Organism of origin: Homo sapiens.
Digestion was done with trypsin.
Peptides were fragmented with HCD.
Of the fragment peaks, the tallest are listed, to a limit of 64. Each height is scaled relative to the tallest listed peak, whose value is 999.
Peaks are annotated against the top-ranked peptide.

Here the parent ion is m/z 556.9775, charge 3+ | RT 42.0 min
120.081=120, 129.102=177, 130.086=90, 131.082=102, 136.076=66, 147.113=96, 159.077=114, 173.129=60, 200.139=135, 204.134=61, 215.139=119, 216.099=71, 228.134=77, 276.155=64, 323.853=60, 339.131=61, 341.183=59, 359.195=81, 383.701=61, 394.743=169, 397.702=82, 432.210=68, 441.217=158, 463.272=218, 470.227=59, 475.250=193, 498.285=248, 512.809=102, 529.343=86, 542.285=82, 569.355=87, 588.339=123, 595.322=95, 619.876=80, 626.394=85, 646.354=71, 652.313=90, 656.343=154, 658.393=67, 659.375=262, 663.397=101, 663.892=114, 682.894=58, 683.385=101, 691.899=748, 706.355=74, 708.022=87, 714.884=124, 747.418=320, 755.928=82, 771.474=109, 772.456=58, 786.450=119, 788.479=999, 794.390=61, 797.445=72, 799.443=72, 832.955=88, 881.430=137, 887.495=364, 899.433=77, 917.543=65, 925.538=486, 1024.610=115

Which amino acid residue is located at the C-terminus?
Lysine, K.

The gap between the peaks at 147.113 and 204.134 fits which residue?
A difference of 57.021 is observed; it matches glycine (G), residue mass 57.021.

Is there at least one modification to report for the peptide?
No modifications to list.

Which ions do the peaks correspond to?
y1 = 147.11 | y2 = 204.13 | y7 = 788.48 | y7++ = 394.74 | y8 = 925.54 | y8++ = 463.27 | y9 = 1024.61 | y9++ = 512.81 | y10++ = 569.36 | y11++ = 619.88 | y12++ = 663.40 | y13++ = 691.90 | y14++ = 755.93 | y15++ = 799.44 | b2 = 159.08 | y1-H2O = 129.10 | y1-NH3 = 130.09 | y13-H2O++ = 682.89 | y13-NH3++ = 683.39 | y14-NH3++ = 747.42 | a2 = 131.08 | int TL = 215.14 | int SQ = 216.10 | int GSTL = 359.20 | immonium F = 120.08 | y12++ iso1 = 663.89

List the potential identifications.
ASQGSTLVHPFRALGK
Match probability: 99%
Other possibilities: none in contention

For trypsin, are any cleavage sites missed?
Cleavage did not occur after R12; the total is 1.

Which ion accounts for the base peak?
m/z 788.479 is assigned as y7, that is, the last 7 residues (PFRALGK), charge 1+.